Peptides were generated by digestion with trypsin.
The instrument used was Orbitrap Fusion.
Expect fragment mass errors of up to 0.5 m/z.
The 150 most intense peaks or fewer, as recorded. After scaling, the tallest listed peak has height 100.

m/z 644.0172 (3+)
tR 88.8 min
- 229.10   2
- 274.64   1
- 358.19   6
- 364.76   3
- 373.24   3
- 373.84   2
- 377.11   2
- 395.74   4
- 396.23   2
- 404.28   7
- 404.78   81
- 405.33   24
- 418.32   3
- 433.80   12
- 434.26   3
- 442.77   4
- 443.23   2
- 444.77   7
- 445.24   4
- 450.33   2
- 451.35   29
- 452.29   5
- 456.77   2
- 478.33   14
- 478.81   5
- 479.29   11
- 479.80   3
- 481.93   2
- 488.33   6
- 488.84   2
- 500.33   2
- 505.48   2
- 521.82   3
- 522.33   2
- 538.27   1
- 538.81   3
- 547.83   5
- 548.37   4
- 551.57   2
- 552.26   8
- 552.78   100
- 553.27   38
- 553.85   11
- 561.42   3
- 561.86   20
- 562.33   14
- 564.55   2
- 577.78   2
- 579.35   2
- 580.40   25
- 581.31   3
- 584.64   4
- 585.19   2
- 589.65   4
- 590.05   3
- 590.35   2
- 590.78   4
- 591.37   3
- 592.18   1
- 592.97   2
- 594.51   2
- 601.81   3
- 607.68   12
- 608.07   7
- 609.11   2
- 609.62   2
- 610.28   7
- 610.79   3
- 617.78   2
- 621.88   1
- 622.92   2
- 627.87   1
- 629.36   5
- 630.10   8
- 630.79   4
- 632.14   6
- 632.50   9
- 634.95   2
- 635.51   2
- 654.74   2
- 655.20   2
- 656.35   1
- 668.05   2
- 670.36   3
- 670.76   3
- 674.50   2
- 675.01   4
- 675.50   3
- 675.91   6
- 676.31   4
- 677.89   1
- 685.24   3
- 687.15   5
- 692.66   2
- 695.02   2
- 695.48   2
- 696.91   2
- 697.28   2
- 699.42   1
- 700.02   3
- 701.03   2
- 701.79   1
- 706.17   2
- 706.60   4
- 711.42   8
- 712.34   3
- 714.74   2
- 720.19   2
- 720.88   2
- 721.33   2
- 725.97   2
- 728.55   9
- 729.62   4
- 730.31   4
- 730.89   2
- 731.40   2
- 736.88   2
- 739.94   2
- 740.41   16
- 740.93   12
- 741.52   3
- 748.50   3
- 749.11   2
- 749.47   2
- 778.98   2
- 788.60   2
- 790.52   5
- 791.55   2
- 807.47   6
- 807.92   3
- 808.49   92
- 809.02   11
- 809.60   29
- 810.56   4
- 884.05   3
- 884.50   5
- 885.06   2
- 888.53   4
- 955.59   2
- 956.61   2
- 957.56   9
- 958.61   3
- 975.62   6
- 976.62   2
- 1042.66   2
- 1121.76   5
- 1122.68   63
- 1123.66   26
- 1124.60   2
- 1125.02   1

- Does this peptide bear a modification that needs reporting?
  Affirmative: a TMTpro tag on the N-terminus, carbamidomethylation on C5 and a TMTpro tag on K11.

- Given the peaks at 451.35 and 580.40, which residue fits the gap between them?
  The spacing comes out at 129.05. That corresponds to glutamate (E), residue mass 129.04.

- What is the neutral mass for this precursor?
  The m/z less the proton mass (1.00728), all multiplied by 3, is 1929.030 Da.

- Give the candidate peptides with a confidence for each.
  [+304.2071]-LPNVC[+57.0215]SFPMEK[+304.2071]
Posterior probability: 99%

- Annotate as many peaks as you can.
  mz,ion
404.78,y4++
418.32,b1+
451.35,y1+
452.29,y1+ M+1
478.33,y5++
521.82,y6++
552.78,b7-H2O++
561.86,b7++
580.40,y2+
581.31,y2+ M+1
629.36,b3+
728.55,b4+
729.62,b4+ M+1
740.41,b10++
790.52,y4-H2O+
791.55,y4-H2O+ M+1
808.49,y4+
888.53,b5+
957.56,b6-H2O+
958.61,b6-H2O+ M+1
975.62,b6+
976.62,b6+ M+1
1122.68,b7+
1123.66,b7+ M+1

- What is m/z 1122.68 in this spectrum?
  The peak at m/z 1122.68 is the ion b7+, which here means the first 7 residues (LPNVCSF), charge 1+.

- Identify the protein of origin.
  Serine peptidase inhibitor, Kunitz type 3 (SPINT3, G7N4Q1), residues 32 to 42.

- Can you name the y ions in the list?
  y1, y2, y4, y5 and y6.